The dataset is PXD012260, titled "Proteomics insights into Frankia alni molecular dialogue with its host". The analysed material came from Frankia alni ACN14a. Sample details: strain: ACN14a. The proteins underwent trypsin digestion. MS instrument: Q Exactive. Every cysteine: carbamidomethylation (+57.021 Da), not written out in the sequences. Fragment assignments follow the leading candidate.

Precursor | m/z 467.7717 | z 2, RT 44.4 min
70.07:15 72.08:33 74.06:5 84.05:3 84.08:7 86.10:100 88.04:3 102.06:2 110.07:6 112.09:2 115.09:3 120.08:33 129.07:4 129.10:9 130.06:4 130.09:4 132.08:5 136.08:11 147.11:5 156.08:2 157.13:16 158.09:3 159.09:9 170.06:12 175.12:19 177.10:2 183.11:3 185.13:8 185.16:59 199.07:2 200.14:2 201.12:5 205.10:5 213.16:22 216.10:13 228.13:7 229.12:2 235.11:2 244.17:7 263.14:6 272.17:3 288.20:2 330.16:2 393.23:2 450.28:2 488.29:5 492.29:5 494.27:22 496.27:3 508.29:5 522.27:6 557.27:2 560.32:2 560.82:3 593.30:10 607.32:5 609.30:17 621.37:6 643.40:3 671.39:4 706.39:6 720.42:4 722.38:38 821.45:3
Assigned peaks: 175.12 = y1 | 393.23 = y3 | 494.27 = y4 | 609.30 = y5 | 722.38 = y6 | 821.45 = y7 | 213.16 = b2 | 158.09 = y1-NH3 | 185.16 = a2 | 201.12 = internal ID-CO | 229.12 = internal ID | 330.16 = internal IDT | 72.08 = immonium V | 74.06 = immonium T | 86.10 = immonium L/I | 88.04 = immonium D | 112.09 = immonium R-NH3 | 120.08 = immonium F
Shortlist:
1) LVIDTFAR (prob. 0.99)
Mods: none
Precursor error: +0.5 ppm
Matched intensity: 59%
Backbone bonds with an ion: 6 of 7
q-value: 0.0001
Measured neutral mass: 933.529 Da
Residues the ladder does not order: F6-A7